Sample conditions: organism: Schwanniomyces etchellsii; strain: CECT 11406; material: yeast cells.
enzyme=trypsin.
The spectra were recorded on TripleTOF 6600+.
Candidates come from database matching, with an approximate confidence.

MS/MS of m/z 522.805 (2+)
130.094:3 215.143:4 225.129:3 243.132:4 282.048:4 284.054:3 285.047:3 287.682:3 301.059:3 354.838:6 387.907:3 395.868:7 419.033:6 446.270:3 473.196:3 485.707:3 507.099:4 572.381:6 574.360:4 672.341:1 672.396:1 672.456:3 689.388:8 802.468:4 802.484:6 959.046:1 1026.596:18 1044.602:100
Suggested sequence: ELLDKVATR - 90%
Mods: none | Chemical formula: C45H81N13O15 | Bond coverage: 4 of 8 | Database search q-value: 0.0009 | Neutral mass: 1043.595 Da | Order not shown by the fragments: E1-L2, V6-R9
Peak labels: [(215.14, "a2"), (243.13, "b2"), (287.68, "y5^2+"), (446.27, "y4"), (574.36, "y5"), (689.39, "y6"), (802.48, "y7"), (1044.60, "prec")]